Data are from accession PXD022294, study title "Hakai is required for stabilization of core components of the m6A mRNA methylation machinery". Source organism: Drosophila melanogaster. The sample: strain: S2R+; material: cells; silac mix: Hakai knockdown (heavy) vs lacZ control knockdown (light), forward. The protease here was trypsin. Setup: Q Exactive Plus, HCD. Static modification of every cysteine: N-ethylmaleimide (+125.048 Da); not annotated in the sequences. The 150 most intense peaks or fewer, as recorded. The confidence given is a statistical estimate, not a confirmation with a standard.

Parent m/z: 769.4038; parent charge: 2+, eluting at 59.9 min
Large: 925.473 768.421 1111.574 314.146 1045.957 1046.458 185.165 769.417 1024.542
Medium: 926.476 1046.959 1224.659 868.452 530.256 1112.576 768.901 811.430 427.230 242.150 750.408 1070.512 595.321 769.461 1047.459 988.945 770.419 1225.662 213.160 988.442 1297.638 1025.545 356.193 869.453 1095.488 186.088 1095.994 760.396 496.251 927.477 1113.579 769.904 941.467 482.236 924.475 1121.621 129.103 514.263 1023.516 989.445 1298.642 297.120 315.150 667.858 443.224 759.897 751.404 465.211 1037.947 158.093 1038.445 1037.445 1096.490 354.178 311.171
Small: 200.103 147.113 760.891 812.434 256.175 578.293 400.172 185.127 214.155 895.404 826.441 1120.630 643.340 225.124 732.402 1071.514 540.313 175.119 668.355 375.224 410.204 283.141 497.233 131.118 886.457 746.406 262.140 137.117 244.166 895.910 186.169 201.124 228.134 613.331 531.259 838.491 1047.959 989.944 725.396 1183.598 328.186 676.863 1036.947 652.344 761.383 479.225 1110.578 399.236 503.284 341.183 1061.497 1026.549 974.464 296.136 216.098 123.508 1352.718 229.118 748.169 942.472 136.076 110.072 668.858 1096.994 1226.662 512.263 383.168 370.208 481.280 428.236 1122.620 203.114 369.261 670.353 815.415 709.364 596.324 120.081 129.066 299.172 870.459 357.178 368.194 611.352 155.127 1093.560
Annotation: 158.093: a2, 185.127: y1, 186.088: b2, 200.103: int AQ, 201.124: int LS, 214.155: int QL-CO, 242.150: int QL, 283.141: int GGPA, 296.136: b3-H2O, 297.120: b3-NH3, 299.172: y2, 311.171: int VGGP, 314.146: b3, 315.150: b3 M+1, 356.193: y3, 399.236: a4, 410.204: b4-NH3, 427.230: b4, 428.236: b4 M+1, 443.224: y4, 496.251: b5-H2O, 497.233: b5-NH3, 514.263: b5, 530.256: y5, 531.259: y5 M+1, 595.321: b6-H2O, 596.324: b6-H2O M+1, 613.331: b6, 643.340: y6, 652.344: b7-H2O, 667.858: y14-H2O²⁺, 668.355: y14-H2O²⁺ M+1, 668.858: y14-H2O²⁺ M+2, 670.353: b7, 676.863: y14²⁺, 709.364: b8-H2O, 760.396: precursor-H2O²⁺, 760.891: precursor-H2O²⁺ M+1, 811.430: y8, 812.434: y8 M+1, 868.452: y9, 869.453: y9 M+1, 870.459: y9 M+2, 925.473: y10, 926.476: y10 M+1, 927.477: y10 M+2, 1024.542: y11, 1025.545: y11 M+1, 1026.549: y11 M+2, 1093.560: y12-H2O, 1111.574: y12, 1112.576: y12 M+1, 1113.579: y12 M+2, 1224.659: y13, 1225.662: y13 M+1, 1226.662: y13 M+2, 1352.718: y14
Assignment: NAQLSVGGPAISSGNR(+10)
ID confidence: very strong
Alternatives: none
Modified residues: a heavy SILAC label on R16; Molecular formula: C56[13C]6H106N18[15N]4O23; Explained intensity: 48%; Cleavages seen: 13 of 15; From protein: Regulator of gene activity (Rga, Q94547); Protein positions: 77-92; Species: Drosophila melanogaster; Measured neutral mass: 1536.793 Da